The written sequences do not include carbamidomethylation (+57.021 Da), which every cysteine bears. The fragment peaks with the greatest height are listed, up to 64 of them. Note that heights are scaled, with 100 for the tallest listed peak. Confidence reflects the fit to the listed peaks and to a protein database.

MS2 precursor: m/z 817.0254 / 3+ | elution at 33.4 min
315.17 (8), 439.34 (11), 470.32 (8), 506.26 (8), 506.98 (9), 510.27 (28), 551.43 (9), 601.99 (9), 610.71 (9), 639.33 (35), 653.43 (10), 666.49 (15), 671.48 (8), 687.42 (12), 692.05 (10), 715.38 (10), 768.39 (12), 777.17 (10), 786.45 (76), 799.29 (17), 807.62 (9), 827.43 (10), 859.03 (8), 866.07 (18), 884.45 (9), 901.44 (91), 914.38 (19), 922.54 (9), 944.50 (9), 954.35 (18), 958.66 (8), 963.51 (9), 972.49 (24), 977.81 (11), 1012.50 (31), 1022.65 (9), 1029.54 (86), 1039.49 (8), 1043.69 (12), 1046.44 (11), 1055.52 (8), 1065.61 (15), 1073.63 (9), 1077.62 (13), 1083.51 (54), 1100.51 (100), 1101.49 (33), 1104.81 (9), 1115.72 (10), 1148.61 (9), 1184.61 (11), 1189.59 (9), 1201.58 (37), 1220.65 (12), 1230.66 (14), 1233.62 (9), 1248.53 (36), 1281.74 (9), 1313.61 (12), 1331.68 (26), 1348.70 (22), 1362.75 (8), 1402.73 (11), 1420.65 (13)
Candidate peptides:
  EGVTFHN[Deamidated]GEEFTAQDFEATYR	95%
Chemical formula: C108H149N27O39; Mass error: +1.5 ppm; Share of listed intensity explained: 60%; Bond coverage: 12 of 20; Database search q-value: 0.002; Precursor neutral mass: 2448.054 Da; Order not fixed by the main ion series: E1-F5, N7-E9, T19-R21
Identified fragments:
315.17 8 unknown
439.34 11 y3
470.32 8 unknown
506.26 8 a5
506.98 9 unknown
510.27 28 y4
551.43 9 b10++
601.99 9 unknown
610.71 9 unknown
639.33 35 y5
653.43 10 b6-H2O
666.49 15 unknown
671.48 8 b6
687.42 12 unknown
692.05 10 unknown
715.38 10 unknown
768.39 12 b7-H2O or y6-H2O
777.17 10 unknown
786.45 76 y6
799.29 17 unknown
807.62 9 unknown
827.43 10 unknown
859.03 8 unknown
866.07 18 unknown
884.45 9 y7-NH3
901.44 91 y7
914.38 19 unknown
922.54 9 unknown
944.50 9 unknown
954.35 18 b9-H2O
958.66 8 y16++
963.51 9 unknown
972.49 24 b9
977.81 11 unknown
1012.50 31 y8-NH3
1022.65 9 unknown
1029.54 86 y8
1039.49 8 unknown
1043.69 12 unknown
1046.44 11 unknown
1055.52 8 unknown
1065.61 15 unknown
1073.63 9 unknown
1077.62 13 unknown
1083.51 54 y9-NH3 or b10-H2O
1100.51 100 y9
1101.49 33 unknown
1104.81 9 unknown
1115.72 10 unknown
1148.61 9 unknown
1184.61 11 unknown
1189.59 9 unknown
1201.58 37 y10
1220.65 12 unknown
1230.66 14 unknown
1233.62 9 unknown
1248.53 36 b11
1281.74 9 unknown
1313.61 12 unknown
1331.68 26 unknown
1348.70 22 y11
1362.75 8 unknown
1402.73 11 unknown
1420.65 13 b13

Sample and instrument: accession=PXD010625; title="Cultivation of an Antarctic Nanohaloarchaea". Recorded for this sample: run type: fraction series; organism: Candidatus Nanohaloarchaeum antarcticus with Halorubrum lacusprofundi (enrichment co-culture); material: cells (whole cell protein extract); extract: SDS-PAGE gel slice, in-gel trypsin digest; fraction: gel slice 95-175 kDa. The digest was prepared with trypsin. Analysis was carried out on Orbitrap Fusion Lumos. Fragment masses are of low resolution, good to about 0.5 m/z.